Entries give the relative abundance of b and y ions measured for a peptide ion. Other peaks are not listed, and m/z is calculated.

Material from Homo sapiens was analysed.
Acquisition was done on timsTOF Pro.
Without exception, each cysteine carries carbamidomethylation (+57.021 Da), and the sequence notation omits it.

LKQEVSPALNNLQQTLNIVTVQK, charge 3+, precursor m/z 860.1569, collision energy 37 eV
242.186 72 b(2)
275.171 51 y(2)
370.245 35 b(3)
374.240 63 y(3)
475.287 100 y(4)
499.287 32 b(4)
572.340 59 y(10)++
574.356 62 y(5)
597.828 77 b(11)++
598.356 70 b(5)
636.370 46 y(11)++
654.370 54 b(12)++
685.388 62 b(6)
687.440 68 y(6)
692.912 89 y(12)++
718.399 49 b(13)++
801.483 70 y(7)
806.954 44 y(14)++
853.478 26 b(8)
914.567 24 y(8)
946.515 68 b(17)++
947.541 60 y(17)++
966.562 52 b(9)
991.057 56 y(18)++
1015.615 26 y(9)
1040.592 55 y(19)++
1052.592 43 b(19)++
1080.605 58 b(10)
1143.673 43 y(10)
1194.648 36 b(11)
1216.679 39 b(22)++
1271.732 13 y(11)
1307.732 47 b(12)
1435.790 41 b(13)

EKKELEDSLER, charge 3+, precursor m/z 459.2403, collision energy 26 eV
258.145 100 b(2)
374.677 15 y(6)++
417.246 48 y(3)
559.788 41 y(9)++
601.301 29 b(10)++
861.431 36 y(7)
872.436 35 b(7)

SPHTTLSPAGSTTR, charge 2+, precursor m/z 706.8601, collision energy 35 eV
423.199 56 b(4)
521.268 83 y(5)
524.246 82 b(5)
637.330 90 b(6)
689.358 100 y(7)
776.390 80 y(8)
889.474 78 y(9)
990.521 24 y(10)
1091.569 51 y(11)
1228.628 72 y(12)

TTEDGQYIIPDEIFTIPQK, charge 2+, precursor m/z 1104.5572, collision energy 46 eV
372.224 76 y(3)
447.172 65 b(4)
485.308 63 y(4)
504.194 70 b(5)
586.356 61 y(5)
632.252 55 b(6)
733.424 73 y(6)
795.316 49 b(7)
908.400 49 b(8)
975.551 35 y(8)
1021.484 40 b(9)
1187.631 100 y(10)
1300.715 25 y(11)
1413.799 40 y(12)
1576.862 6 y(13)

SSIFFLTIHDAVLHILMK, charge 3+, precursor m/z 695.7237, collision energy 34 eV
288.155 50 b(3)
391.237 59 y(3)
435.224 53 b(4)
504.321 58 y(4)
588.832 74 y(10)++
641.380 43 y(5)
695.897 82 y(12)++
752.439 51 y(13)++
754.464 27 y(6)
791.425 66 b(14)++
825.974 79 y(14)++
853.533 39 y(7)
899.508 77 y(15)++
924.570 24 y(8)
956.050 100 y(16)++
999.566 49 y(17)++
1039.597 40 y(9)
1176.656 44 y(10)
1289.740 22 y(11)

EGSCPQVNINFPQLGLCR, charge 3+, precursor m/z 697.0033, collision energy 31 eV
422.229 100 y(7)++
434.134 58 b(4)
448.234 62 y(3)
495.763 70 y(8)++
505.255 56 y(4)
618.339 47 y(5)
659.245 54 b(6)
666.348 50 y(11)++
746.398 66 y(6)
758.314 49 b(7)
843.451 91 y(7)
872.357 35 b(8)
985.441 29 b(9)
990.519 23 y(8)
1099.484 38 b(10)
1104.562 43 y(9)

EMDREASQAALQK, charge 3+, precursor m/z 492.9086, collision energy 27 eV
266.613 56 b(4)++
388.255 31 y(3)
459.293 38 y(4)
509.717 13 b(9)++
530.330 53 y(5)
532.218 27 b(4)
608.818 45 y(11)++
658.388 44 y(6)
661.261 37 b(5)
674.338 55 y(12)++
732.298 27 b(6)
745.420 100 y(7)
819.330 39 b(7)
947.389 31 b(8)

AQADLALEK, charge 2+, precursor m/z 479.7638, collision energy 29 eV
271.140 71 b(3)
276.155 79 y(2)
389.239 100 y(3)
460.277 77 y(4)
573.361 45 y(5)
688.388 87 y(6)
759.425 94 y(7)
887.483 43 y(8)

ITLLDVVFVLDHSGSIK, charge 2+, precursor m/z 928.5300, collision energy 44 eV
556.334 100 b(5)
628.341 59 y(6)
655.403 82 b(6)
856.452 81 y(8)
1102.589 9 y(10)
1201.658 82 y(11)
1300.726 74 y(12)

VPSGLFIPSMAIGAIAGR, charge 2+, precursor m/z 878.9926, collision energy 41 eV
601.334 69 b(6)
714.419 72 b(7)
859.482 37 y(9)
898.503 22 b(9)
1029.544 52 b(10)
1043.567 72 y(11)
1100.581 54 b(11)
1156.651 57 y(12)
1303.719 100 y(13)

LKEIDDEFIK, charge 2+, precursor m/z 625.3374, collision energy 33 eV
242.186 100 b(2)
371.229 56 b(3)
407.265 31 y(3)
484.313 56 b(4)
536.308 76 y(4)
766.362 33 y(6)
879.446 65 y(7)
990.478 42 b(8)
1008.488 31 y(8)
1103.562 42 b(9)

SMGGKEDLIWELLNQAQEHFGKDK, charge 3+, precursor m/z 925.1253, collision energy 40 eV
447.256 85 y(4)
461.218 71 b(5)
559.271 100 b(10)++
590.260 84 b(6)
594.325 11 y(5)
623.792 53 b(11)++
731.383 96 y(6)
818.371 51 b(8)
857.927 86 b(15)++
860.426 89 y(7)
931.455 90 b(9)
988.485 85 y(8)
1059.522 61 y(9)
1117.535 52 b(10)
1278.148 89 y(22)++
1301.623 62 y(11)
1359.661 47 b(12)